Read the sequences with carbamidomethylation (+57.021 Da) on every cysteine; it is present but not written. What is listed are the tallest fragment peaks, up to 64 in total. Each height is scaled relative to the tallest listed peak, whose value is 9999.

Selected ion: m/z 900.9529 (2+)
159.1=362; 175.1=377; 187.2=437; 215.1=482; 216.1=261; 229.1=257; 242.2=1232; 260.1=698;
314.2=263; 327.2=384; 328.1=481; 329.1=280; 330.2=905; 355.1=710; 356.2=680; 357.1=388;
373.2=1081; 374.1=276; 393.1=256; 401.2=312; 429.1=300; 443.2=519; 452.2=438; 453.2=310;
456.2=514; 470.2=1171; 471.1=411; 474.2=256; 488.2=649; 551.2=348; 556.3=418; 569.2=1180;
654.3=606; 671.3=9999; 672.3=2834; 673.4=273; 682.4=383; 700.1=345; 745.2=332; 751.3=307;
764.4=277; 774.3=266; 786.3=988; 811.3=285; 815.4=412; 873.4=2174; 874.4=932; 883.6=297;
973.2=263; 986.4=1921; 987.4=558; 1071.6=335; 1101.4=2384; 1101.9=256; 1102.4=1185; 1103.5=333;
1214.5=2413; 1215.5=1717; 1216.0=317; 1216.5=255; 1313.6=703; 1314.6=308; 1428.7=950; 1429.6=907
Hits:
1. SATIDVLDISDPSNPTR	99%
Chemical formula: C75H125N21O30; Calculated monoisotopic mass: 1799.8901 Da; Backbone bonds with an ion: 10 of 16; Protein's organism: Trichodesmium erythraeum; Neutral mass: 1799.891 Da; Termini: one end was not made by the enzyme
Peak annotations:
ion	m/z
b2	159.1
y1	175.1
b3-H2O	242.2
b3	260.1
y3 or b4	373.2
b5-H2O or y4-NH3	470.2
b5	488.2
y10^2	551.2
y5-H2O	556.3
b6-H2O	569.2
y6-NH3	654.3
y6	671.3
y6 isotope	672.3
b7-H2O	682.4
y7	786.3
b8	815.4
y8	873.4
y8 isotope	874.4
y9	986.4
y9 isotope	987.4
y10	1101.4
y11	1214.5
y11 isotope	1215.5
y12	1313.6
y13 or b14	1428.7

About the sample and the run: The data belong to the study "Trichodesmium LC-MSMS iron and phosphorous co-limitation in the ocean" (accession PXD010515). Species: Trichodesmium erythraeum IMS101. Recorded for this sample: strain: IMS101. The peptides result from digestion with trypsin. Spectra were acquired on Orbitrap Fusion. Fragment m/z values are accurate only to about 0.5.